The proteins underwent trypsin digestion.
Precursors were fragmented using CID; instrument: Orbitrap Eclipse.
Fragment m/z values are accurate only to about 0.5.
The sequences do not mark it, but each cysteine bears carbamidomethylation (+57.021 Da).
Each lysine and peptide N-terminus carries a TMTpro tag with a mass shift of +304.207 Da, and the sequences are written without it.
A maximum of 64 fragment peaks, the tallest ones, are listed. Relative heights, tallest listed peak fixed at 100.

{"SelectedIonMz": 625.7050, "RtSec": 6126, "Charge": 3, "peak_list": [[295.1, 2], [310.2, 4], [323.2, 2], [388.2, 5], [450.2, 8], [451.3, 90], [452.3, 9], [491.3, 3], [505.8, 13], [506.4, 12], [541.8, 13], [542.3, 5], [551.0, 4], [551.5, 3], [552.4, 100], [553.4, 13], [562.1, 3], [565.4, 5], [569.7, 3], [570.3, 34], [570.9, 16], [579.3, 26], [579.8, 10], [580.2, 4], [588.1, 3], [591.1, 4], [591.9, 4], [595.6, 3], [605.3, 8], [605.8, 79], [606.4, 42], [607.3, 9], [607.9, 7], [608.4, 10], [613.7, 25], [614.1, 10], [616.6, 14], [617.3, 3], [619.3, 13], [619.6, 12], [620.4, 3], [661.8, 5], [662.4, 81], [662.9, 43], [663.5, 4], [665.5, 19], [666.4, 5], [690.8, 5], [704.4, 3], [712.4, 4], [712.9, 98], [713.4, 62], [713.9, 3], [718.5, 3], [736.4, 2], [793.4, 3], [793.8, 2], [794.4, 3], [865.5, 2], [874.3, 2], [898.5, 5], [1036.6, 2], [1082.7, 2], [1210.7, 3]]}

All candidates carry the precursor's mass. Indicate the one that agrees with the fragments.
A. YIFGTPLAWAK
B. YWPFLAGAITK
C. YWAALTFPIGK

B

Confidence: very high
Assignments: {"y(2)": 552.4, "b(10)^2": 712.9, "y(1)": 451.3, "b(9)^2": 662.4, "b(8)^2": 605.8, "b(7)^2": 570.3, "y(3)": 665.5, "b(6)^2": 541.8, "y(2)+i": 553.4, "b(5)^2": 506.4, "y(1)+i": 452.3, "y(3)+i": 666.4, "b(4)": 898.5, "b(8)": 1210.7, "y(4)-H2O": 718.5, "y(5)": 793.4, "y(4)": 736.4, "b(6)": 1082.7}